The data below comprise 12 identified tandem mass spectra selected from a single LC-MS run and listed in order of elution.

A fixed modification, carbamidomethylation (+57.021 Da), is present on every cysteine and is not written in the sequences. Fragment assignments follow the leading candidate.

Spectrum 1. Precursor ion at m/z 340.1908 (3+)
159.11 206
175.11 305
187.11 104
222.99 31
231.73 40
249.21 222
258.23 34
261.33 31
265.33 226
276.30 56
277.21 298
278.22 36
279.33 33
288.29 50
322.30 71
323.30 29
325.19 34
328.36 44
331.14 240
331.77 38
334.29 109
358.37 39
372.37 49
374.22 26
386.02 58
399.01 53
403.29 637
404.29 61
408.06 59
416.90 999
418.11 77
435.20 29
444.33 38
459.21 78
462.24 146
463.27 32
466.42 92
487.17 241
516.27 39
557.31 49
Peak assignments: 159.11 (W immonium), 187.11 (b2), 276.30 (y2), 288.29 (y4²⁺), 334.29 (prec-H2O³⁺), 416.90 (y6²⁺), 462.24 (y3), 463.27 (y3 isotope), 466.42 (y7²⁺)
ID: SVKELWEK
Posterior probability: 98%
Share of listed intensity explained: 36%
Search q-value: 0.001
Measured neutral mass: 1017.551 Da
Residues the ladder does not order: K3-E4, E7-K8

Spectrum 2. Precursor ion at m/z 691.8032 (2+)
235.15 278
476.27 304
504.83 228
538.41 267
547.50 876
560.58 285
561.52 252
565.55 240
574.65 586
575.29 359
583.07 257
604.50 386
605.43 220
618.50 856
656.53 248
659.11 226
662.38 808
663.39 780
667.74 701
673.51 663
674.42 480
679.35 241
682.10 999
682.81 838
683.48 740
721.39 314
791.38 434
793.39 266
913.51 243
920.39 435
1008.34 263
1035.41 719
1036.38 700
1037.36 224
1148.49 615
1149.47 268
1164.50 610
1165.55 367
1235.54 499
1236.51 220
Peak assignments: 235.15 (b2), 476.27 (y4), 574.65 (y10²⁺), 618.50 (b11²⁺), 662.38 (y6), 682.81 (prec-H2O²⁺), 721.39 (b6), 791.38 (y7), 920.39 (y8), 1008.34 (a9), 1035.41 (y9), 1148.49 (y10), 1149.47 (y10 isotope), 1164.50 (b10), 1165.55 (b10 isotope), 1235.54 (b11), 1236.51 (b11 isotope)
ID: YALDEEGEEKAE
Posterior probability: 99%
Share of listed intensity explained: 46%
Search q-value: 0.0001
Measured neutral mass: 1381.592 Da
Residues the ladder does not order: Y1-A2, G7-E8, E9-K10

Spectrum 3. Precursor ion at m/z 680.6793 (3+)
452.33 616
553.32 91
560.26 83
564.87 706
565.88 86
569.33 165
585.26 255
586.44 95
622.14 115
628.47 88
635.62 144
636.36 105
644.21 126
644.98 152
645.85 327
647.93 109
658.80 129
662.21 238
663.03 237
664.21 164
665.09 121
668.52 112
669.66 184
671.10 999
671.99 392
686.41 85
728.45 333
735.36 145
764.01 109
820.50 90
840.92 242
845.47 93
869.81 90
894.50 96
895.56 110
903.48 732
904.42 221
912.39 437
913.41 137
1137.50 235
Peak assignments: 452.33 (y9²⁺), 560.26 (b11-H2O²⁺), 564.87 (y11²⁺), 569.33 (b11²⁺), 585.26 (b6), 586.44 (b6 isotope), 686.41 (b7), 728.45 (y14²⁺), 735.36 (y7), 764.01 (y15²⁺ or b16-H2O²⁺), 820.50 (y16²⁺), 903.48 (y9), 904.42 (y9 isotope), 912.39 (b9), 913.41 (b9 isotope), 1137.50 (b11)
ID: DPTSLATPEPQPAAPAVSYK
Posterior probability: 90%
Share of listed intensity explained: 49%
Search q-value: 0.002
Measured neutral mass: 2039.016 Da
Residues the ladder does not order: D1-S4, L5-A6, P8-E9, P10-Q11, P12-A13, A14-K20

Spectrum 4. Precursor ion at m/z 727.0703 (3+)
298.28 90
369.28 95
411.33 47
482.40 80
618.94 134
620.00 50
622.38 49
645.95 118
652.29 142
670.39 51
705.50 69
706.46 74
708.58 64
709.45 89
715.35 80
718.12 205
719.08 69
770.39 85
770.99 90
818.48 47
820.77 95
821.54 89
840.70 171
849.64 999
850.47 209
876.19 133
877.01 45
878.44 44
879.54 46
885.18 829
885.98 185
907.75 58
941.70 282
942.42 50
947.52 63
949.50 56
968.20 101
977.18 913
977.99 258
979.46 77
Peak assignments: 298.28 (b3), 411.33 (b4), 482.40 (b5), 670.39 (y13²⁺), 770.39 (y15²⁺), 840.70 (b9 or y17-H2O²⁺), 849.64 (y17²⁺), 885.18 (y18²⁺), 941.70 (b10 or y19²⁺), 977.18 (y20²⁺)
ID: LIAIAGTAETSSEHPLASAIVK
Posterior probability: 90%
Share of listed intensity explained: 55%
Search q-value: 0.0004
Measured neutral mass: 2178.189 Da
Residues the ladder does not order: G6-T7, A8-E9, T10-K22

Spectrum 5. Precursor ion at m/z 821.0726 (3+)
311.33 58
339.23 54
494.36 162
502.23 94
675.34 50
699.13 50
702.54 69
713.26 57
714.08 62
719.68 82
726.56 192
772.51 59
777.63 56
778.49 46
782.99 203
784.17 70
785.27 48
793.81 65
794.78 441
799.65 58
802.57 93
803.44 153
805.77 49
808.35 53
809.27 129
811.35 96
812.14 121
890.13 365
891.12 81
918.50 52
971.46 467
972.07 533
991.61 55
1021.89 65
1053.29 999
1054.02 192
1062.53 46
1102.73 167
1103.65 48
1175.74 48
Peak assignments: 339.23 (b4-H2O), 502.23 (b5-H2O), 675.34 (y6-NH3), 702.54 (y17³⁺), 726.56 (y12²⁺), 782.99 (y13²⁺), 890.13 (y15²⁺), 971.46 (y16²⁺), 1053.29 (y17²⁺), 1102.73 (y18²⁺)
ID: EGAVYYDVIYQNRPTM(ox)PLTSK
Posterior probability: 90%
Share of listed intensity explained: 46%
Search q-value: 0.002
Species: Magallana gigas
Measured neutral mass: 2460.196 Da
Residues the ladder does not order: E1-A3, D7-V8, Y10-K21

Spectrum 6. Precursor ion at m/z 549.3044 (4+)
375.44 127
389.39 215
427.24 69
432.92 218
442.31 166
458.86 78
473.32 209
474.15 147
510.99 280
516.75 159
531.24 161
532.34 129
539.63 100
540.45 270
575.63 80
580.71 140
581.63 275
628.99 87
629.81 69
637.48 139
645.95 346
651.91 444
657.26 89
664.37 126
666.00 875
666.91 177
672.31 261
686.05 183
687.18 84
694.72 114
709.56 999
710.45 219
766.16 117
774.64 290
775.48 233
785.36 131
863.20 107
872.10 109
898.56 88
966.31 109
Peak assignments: 389.39 (b7²⁺), 432.92 (b8²⁺), 458.86 (y8²⁺), 575.63 (b11²⁺), 580.71 (y10²⁺), 637.48 (y11²⁺), 651.91 (y18³⁺), 664.37 (b6), 666.00 (y12²⁺), 709.56 (y13²⁺), 766.16 (y14²⁺), 872.10 (y16²⁺), 898.56 (y8-H2O)
ID: IKPLPDLSGLDEEKLAEQAK
Posterior probability: 99%
Share of listed intensity explained: 44%
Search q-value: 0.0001
Measured neutral mass: 2193.188 Da
Residues the ladder does not order: I1-K2, P3-L4, P5-D6, E13-K20

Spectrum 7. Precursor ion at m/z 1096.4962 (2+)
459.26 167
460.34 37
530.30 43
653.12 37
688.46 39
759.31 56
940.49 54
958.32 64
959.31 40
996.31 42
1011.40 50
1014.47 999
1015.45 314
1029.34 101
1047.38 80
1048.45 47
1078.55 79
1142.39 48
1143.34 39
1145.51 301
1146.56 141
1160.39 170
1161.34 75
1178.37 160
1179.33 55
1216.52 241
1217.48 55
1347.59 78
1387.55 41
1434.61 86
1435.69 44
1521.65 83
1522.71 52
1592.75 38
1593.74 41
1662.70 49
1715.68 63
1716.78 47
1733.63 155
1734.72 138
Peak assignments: 459.26 (y5), 460.34 (y5 isotope), 530.30 (y6), 653.12 (b6-H2O), 688.46 (y8), 759.31 (y9), 958.32 (b9-H2O), 1014.47 (y12), 1015.45 (y12 isotope), 1029.34 (b10-H2O), 1047.38 (b10), 1048.45 (b10 isotope), 1145.51 (y13), 1146.56 (y13 isotope), 1160.39 (b11-H2O), 1161.34 (b11-H2O isotope), 1178.37 (b11), 1179.33 (b11 isotope), 1216.52 (y14), 1217.48 (y14 isotope), 1347.59 (y15), 1434.61 (y16), 1435.69 (y16 isotope), 1521.65 (y17), 1522.71 (y17 isotope), 1592.75 (y18), 1593.74 (y18 isotope), 1662.70 (b17), 1715.68 (b18-H2O), 1716.78 (b18-H2O isotope), 1733.63 (b18), 1734.72 (b18 isotope)
ID: YASMFASSMAMPSAASAAPGASK
Posterior probability: 99%
Share of listed intensity explained: 91%
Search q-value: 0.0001
Measured neutral mass: 2190.978 Da
Residues the ladder does not order: Y1-F5, P12-A14, S16-A17, P19-K23

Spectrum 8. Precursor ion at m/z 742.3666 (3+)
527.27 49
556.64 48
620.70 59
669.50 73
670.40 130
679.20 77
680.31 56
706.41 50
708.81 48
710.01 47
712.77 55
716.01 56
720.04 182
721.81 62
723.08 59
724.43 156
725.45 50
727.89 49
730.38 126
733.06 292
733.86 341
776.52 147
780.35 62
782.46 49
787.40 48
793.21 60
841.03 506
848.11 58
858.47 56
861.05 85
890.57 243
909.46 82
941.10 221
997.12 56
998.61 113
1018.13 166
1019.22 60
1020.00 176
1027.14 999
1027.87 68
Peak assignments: 527.27 (b6-H2O), 620.70 (y9²⁺), 670.40 (y10²⁺), 720.04 (y11²⁺), 776.52 (y12²⁺), 787.40 (b8), 793.21 (y6), 841.03 (y13²⁺), 890.57 (y14²⁺), 941.10 (y15²⁺), 998.61 (y16²⁺), 1027.14 (y17²⁺)
ID: TAGDTVELVVQYRPDEYNR
Posterior probability: 99%
Share of listed intensity explained: 52%
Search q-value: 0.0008
Measured neutral mass: 2224.078 Da
Residues the ladder does not order: T1-A2, Q11-R13, P14-R19

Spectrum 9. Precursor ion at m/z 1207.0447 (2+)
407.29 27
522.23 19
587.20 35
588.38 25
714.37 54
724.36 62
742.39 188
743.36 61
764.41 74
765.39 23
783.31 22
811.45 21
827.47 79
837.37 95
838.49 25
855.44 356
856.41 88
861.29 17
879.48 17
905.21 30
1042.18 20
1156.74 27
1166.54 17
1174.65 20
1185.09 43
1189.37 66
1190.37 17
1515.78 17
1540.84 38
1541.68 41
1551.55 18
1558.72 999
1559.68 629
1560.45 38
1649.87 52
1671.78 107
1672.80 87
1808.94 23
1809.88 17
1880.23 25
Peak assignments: 407.29 (y3), 522.23 (y4), 587.20 (b6-H2O), 714.37 (a7), 724.36 (b7-H2O), 742.39 (b7), 743.36 (b7 isotope), 764.41 (y6), 765.39 (y6 isotope), 827.47 (a8), 837.37 (b8-H2O), 855.44 (b8), 856.41 (b8 isotope), 879.48 (y7), 905.21 (y15²⁺), 1540.84 (y13-H2O), 1541.68 (y13-NH3), 1558.72 (y13), 1559.68 (y13 isotope), 1649.87 (b15), 1671.78 (y14), 1672.80 (y14 isotope), 1808.94 (y15), 1809.88 (y15 isotope)
ID: TMTEAAHIPTFGYNDEIDMTR
Posterior probability: 90%
Share of listed intensity explained: 89%
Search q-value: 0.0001
Measured neutral mass: 2412.075 Da
Residues the ladder does not order: T1-A6, P9-N14, E16-I17, M19-R21

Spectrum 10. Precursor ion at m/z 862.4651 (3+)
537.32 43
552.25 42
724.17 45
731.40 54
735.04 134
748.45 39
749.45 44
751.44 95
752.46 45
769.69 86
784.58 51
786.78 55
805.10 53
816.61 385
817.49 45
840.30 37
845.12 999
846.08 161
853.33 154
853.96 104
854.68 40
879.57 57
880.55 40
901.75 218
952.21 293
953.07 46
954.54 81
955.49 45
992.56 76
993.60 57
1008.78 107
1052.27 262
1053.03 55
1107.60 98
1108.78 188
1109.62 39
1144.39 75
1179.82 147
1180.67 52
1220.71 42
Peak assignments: 552.25 (b6-H2O), 735.04 (y15²⁺), 784.58 (b8), 816.61 (y16²⁺), 845.12 (y17²⁺), 879.57 (b9-H2O), 901.75 (y18²⁺), 952.21 (y19²⁺), 954.54 (b10), 955.49 (b10 isotope), 1008.78 (y20²⁺), 1052.27 (y21²⁺ or b22-H2O²⁺), 1108.78 (y22²⁺), 1144.39 (y23²⁺), 1179.82 (y24²⁺)
ID: NIAAISLTIGYPTAASAPHSIANGFK
Posterior probability: 90%
Share of listed intensity explained: 66%
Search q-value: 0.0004
Measured neutral mass: 2584.373 Da
Residues the ladder does not order: N1-I2, I5-S6, P12-K26

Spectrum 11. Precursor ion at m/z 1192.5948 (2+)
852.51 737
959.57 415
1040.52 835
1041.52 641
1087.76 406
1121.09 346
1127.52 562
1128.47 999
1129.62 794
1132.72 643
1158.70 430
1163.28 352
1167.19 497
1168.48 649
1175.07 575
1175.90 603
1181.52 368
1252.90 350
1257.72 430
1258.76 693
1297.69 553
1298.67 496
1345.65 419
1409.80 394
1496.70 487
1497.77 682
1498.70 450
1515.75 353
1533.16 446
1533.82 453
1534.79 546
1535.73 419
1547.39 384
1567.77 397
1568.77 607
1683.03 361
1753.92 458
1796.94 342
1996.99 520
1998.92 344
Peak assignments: 852.51 (y7), 959.57 (b9), 1040.52 (y9), 1041.52 (y9 isotope), 1087.76 (b10), 1127.52 (y10), 1257.72 (b12), 1297.69 (y12), 1298.67 (y12 isotope), 1496.70 (y14), 1567.77 (y15)
ID: FTQLVDIAAQVASGMGYLEENK
Posterior probability: 90%
Share of listed intensity explained: 29%
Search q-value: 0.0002
Measured neutral mass: 2383.175 Da
Residues the ladder does not order: F1-I7, V11-A12, G14-M15, G16-K22

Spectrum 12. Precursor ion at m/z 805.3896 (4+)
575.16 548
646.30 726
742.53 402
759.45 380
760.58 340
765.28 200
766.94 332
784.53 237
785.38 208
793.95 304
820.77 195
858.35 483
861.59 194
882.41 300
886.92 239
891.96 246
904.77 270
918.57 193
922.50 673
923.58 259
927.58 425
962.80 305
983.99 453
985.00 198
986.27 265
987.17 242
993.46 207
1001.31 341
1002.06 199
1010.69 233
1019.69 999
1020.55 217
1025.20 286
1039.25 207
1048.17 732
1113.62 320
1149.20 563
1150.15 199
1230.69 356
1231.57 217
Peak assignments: 575.16 (y5), 646.30 (y6), 742.53 (b13²⁺), 759.45 (y7), 891.96 (b16²⁺), 918.57 (b17-H2O²⁺), 922.50 (y8), 923.58 (y8 isotope), 927.58 (b17²⁺), 983.99 (b18²⁺), 993.46 (y9), 1010.69 (b19-H2O²⁺), 1019.69 (b19²⁺), 1039.25 (b20-H2O²⁺), 1048.17 (b20²⁺), 1113.62 (b21²⁺), 1149.20 (b22²⁺), 1230.69 (b23²⁺)
ID: VLTEAGTKEDEYM(ox)IGEAIAGMAYLAELDAK
Posterior probability: 90%
Share of listed intensity explained: 58%
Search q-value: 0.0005
Species: Magallana gigas
Measured neutral mass: 3217.529 Da
Residues the ladder does not order: V1-M13, I14-E16, E26-K30

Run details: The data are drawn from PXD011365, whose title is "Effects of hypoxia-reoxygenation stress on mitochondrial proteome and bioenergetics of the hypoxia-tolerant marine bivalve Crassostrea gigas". Sample species: Magallana gigas. Sample details: material: gill mitochondria; extract: phosphoprotein-enriched mitochondrial proteins. The proteins had been digested by trypsin. The spectra were recorded with CID fragmentation. The fragment scans are low resolution (about ±0.5 m/z).